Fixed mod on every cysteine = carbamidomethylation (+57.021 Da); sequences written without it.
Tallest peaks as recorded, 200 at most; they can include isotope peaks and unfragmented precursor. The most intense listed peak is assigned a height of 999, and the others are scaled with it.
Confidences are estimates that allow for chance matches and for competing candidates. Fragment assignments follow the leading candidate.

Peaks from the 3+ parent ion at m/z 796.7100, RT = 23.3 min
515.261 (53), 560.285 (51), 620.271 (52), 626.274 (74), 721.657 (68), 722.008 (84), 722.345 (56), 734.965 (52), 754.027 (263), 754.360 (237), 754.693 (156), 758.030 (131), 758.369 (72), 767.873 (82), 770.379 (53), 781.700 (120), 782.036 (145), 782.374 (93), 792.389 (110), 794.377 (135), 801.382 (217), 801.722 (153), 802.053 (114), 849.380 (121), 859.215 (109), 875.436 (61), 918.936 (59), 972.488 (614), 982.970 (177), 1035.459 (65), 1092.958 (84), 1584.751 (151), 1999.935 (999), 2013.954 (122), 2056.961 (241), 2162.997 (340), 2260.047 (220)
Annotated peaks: none made
Possible identities: no peptide assigned

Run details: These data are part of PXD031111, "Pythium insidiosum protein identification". Sample from Pythium sp. PV So7. Cell-free culture filtrate from Sabouraud dextrose broth cultures (7 days), concentrated, separated by SDS-PAGE, gel lanes cut and in-gel trypsin digested; nano-LC C18 (45 min gradient), micrOTOF-Q II data-dependent MS/MS; Mascot search against the Pi-S genome. The sample: strain: Pi-S; material: cell-free culture filtrate; medium: Sabouraud dextrose broth; time: 7 days; treatment: 37 °C (body temperature). Protein digestion was performed with trypsin. Measurements were performed with Bruker Daltonics micrOTOF series as the instrument.